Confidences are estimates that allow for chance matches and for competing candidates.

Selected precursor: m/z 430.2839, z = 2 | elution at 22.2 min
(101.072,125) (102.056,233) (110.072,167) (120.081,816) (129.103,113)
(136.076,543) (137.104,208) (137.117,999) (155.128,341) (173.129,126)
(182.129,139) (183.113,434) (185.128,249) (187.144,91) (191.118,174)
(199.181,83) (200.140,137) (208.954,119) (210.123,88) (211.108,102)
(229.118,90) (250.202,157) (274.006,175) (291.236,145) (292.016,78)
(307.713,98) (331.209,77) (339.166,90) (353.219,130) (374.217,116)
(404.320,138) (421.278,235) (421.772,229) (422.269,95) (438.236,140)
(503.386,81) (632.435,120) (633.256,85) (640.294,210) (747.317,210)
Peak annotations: 155.128 [y1 +K[Label:13C(6)15N(2)]] | 291.236 [y2 +K[Label:13C(6)15N(2)]] | 404.320 [y3 +L] | 503.386 [y4 +V] | 632.435 [y5 +E] | 353.219 [b6++] | 137.117 [y1-H2O] | 307.713 [y5-H2O++] | 210.123 [b2-H2O] | 211.108 [b2-NH3] | 339.166 [b3-H2O] | 438.236 [b4-H2O] | 101.072 [a1] | 200.140 [a2] | 421.278 [prec-H2O++] | 421.772 [prec-NH3++] | 102.056 [imm(E)]
ID: QVEVLK[Label:13C(6)15N(2)]K[Label:13C(6)15N(2)]
Reliability: confident, 99%
Modified residues: a heavy SILAC label on K6 and a heavy SILAC label on K7; Molecular formula: C26[13C]12H70N6[15N]4O11; Calculated mass: 858.5510 Da; Error: +2.7 ppm; Matched intensity: 43%; Bonds covered: 5 of 6; Protein match: Cingulin (CGN, Q9P2M7); Location: 626-632; Order not fixed by the main ion series: Q1-V2

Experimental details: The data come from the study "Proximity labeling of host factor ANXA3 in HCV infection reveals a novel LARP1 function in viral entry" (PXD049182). The sample: organism: Homo sapiens; hepatitis C virus; strain: Huh7.5; material: cell lysate streptavidin pull-down; extract: biotinylated proteins, streptavidin enrichment, in-gel trypsin digest. The digestion used trypsin. Fragmentation by HCD; spectra measured on Q Exactive.